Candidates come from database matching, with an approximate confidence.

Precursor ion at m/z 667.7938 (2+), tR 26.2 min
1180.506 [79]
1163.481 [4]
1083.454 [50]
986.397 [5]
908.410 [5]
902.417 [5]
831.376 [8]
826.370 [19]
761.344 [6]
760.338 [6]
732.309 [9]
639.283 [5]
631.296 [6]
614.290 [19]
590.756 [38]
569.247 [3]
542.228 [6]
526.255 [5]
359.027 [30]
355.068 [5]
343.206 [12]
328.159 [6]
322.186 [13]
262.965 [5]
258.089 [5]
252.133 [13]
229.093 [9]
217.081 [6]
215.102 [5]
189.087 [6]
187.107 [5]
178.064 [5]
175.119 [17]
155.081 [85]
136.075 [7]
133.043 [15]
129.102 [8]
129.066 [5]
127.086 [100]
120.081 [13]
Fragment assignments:
ion	m/z
y_1 +R	175.119
y_2 +F	322.186
y_4 +YE	614.290
y_6 +PD	826.370
y_7 +C(+57.02)	986.397
y_8 +P	1083.454
y_8 2+	542.228
y_9 +P	1180.506
y_9 2+	590.756
y_10 2+ +P	639.283
b_2 +GP	155.081
b_3 +P	252.133
y_9-NH3	1163.481
a_2	127.086
internal PC(+57.02)	258.089
Imm-F	120.081
Imm-C(cam)	133.043
Imm-Y	136.075
Candidates:
#1 GPPPC(+57.02)PDYEFR [99%]
Modified residues: carbamidomethylation on C5
Elemental formula: C60H83N15O18S
Mass error: -2.3 ppm
Cleavages seen: 8 of 10

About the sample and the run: Material from Homo sapiens was analysed. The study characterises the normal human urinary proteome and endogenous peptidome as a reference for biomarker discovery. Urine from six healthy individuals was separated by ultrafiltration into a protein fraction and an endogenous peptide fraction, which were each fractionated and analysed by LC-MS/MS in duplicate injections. Recorded for this sample: material: urine; clinical group: healthy; extract: protein fraction (ultrafiltration retentate, digested); fraction: fraction 3-5; method: LC-MS/MS, Q Exactive. Which fragmentation method? HCD.